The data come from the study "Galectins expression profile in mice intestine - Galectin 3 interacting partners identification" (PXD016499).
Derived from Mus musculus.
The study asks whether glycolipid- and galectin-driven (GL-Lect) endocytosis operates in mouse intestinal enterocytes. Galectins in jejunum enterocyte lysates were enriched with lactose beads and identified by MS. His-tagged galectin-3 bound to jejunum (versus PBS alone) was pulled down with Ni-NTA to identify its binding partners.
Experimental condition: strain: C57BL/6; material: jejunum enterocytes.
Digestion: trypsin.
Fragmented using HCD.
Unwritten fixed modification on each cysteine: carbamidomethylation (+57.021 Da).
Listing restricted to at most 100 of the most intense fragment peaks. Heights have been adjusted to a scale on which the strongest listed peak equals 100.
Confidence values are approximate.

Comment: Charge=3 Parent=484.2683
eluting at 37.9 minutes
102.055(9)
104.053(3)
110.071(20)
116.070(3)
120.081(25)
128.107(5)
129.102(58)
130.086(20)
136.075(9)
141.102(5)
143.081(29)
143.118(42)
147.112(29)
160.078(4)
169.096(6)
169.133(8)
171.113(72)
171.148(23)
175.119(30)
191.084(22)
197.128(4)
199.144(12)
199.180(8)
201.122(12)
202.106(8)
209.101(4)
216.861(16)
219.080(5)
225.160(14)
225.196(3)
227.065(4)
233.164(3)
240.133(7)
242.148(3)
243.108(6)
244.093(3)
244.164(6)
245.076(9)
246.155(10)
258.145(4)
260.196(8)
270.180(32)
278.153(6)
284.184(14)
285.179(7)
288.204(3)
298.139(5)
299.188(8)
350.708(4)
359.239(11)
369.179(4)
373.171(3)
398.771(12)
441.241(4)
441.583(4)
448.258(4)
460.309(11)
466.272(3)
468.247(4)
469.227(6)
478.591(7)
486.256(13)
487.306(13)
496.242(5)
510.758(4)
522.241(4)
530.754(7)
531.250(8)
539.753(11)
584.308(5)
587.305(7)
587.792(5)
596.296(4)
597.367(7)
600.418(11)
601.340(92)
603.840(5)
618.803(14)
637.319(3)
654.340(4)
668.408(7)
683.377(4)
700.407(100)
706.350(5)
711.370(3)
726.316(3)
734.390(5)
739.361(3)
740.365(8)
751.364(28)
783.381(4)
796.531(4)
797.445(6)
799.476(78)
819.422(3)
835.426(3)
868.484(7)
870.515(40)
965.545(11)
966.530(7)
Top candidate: KEDLPAEAHSIIK
Probability: 99%
Alternatives: none
Elemental formula: C64H107N17O21 | Theoretical neutral mass: 1449.7827 Da | Error: +0.2 ppm | Bonds covered: 11 of 12 | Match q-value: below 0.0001 | Protein: Apoptotic protease-activating factor 1 (Apaf1, O88879) | Stretches of unproven order: K1-E2
Peak annotations:
| m/z | ion |
|---|---|
| 102.055 | immonium E |
| 110.071 | immonium H |
| 129.102 | y1-H2O |
| 130.086 | y1-NH3 |
| 147.112 | y1 |
| 240.133 | b2-H2O |
| 258.145 | b2 |
| 260.196 | y2 |
| 299.188 | y5(2+) |
| 373.171 | b3 |
| 460.309 | y4 |
| 468.247 | b4-H2O |
| 469.227 | b4-NH3 |
| 478.591 | prec-NH3(3+) |
| 486.256 | b4 |
| 496.242 | b9(2+) |
| 530.754 | b10-H2O(2+) |
| 531.250 | b10-NH3(2+) |
| 539.753 | b10(2+) |
| 587.305 | b11-H2O(2+) |
| 587.792 | b11-NH3(2+) |
| 596.296 | b11(2+) |
| 597.367 | y5 |
| 637.319 | b6-NH3 |
| 654.340 | b6 |
| 668.408 | y6 |
| 783.381 | b7 |
| 797.445 | y7 |
| 868.484 | y8 |
| 965.545 | y9 |